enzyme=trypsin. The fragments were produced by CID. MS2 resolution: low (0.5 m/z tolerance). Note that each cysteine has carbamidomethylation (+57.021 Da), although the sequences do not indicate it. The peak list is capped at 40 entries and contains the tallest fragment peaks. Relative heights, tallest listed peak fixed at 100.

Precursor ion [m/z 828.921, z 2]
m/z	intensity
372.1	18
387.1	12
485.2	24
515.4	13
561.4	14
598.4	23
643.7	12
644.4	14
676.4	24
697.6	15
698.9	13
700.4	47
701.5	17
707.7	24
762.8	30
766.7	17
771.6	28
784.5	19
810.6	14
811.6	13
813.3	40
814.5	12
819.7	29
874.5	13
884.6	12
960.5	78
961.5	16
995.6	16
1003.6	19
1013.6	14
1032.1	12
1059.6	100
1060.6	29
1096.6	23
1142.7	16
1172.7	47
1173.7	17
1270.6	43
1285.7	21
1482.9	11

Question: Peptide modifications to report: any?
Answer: Nope.

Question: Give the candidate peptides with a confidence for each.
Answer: NLVEVVETEEKPAEA [0.95]

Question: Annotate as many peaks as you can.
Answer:
387.1	y4
515.4	y5
644.4	y6
874.5	y8
1003.6	y9
884.6	b8
1013.6	b9
1142.7	b10
1270.6	b11
784.5	b14 2+
995.6	b9-H2O

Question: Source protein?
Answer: Uncharacterized protein (NWMN_1782, A0A0H3K9A5), residues 107 to 121.

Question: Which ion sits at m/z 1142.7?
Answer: m/z 1142.7, ion b10, the first 10 residues (NLVEVVETEE), charge 1+.

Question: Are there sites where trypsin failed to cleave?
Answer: No missed cleavages.

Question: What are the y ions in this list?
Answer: y4, y5, y6, y8 and y9.